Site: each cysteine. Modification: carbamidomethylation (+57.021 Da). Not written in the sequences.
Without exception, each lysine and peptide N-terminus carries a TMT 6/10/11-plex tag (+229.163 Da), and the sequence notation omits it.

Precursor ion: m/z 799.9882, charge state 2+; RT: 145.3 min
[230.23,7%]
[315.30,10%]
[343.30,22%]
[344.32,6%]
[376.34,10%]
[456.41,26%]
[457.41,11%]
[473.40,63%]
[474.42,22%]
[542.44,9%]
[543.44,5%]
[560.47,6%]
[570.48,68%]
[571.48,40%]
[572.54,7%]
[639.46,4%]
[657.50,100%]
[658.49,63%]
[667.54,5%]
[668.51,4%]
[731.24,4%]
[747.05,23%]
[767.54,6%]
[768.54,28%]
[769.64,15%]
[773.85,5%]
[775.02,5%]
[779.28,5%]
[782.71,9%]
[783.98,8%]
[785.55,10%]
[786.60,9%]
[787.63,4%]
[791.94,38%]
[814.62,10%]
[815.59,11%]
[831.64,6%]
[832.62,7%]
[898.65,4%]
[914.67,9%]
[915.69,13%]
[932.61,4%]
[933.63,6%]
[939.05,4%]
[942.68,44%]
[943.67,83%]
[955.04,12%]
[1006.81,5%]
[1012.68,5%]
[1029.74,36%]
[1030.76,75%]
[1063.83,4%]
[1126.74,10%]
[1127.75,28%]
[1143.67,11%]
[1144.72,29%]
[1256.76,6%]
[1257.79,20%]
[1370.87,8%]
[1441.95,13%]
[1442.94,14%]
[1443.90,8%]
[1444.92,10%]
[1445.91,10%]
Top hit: LLNPFQPSPK
How sure: very strong
Theoretical neutral mass: 1597.9598 Da; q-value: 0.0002; Protein: B-cell lymphoma/leukemia 11B (BCL11B, Q9C0K0); Species: Homo sapiens; Measured neutral mass: 1597.962 Da; Order taken from the database: none
Annotation: a1 at 315.30, b1 at 343.30, y1 at 376.34, b2 at 456.41, b2 isotope at 457.41, y2 at 473.40, y2 isotope at 474.42, a3 or y3-18 at 542.44, y3 at 560.47, b3 at 570.48, y4 at 657.50, b4 at 667.54, y5-18 at 767.54, y5-17 at 768.54, y5-17 isotope at 769.64, y5 at 785.55, parent-17^2 at 791.94, b5 at 814.62, a6 or y6-18 at 914.67, y6 at 932.61, b6 at 942.68, y7-17 at 1012.68, y7 at 1029.74, b8 at 1126.74, y8 at 1143.67, y9 at 1256.76

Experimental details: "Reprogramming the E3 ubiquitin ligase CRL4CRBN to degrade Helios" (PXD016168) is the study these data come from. In terms of species, the sample is from Homo sapiens. Enzyme used for proteolysis: trypsin. Fragmentation by CID; spectra measured on Orbitrap Fusion Lumos. Low-resolution MS/MS; allow 0.5 m/z on fragment masses.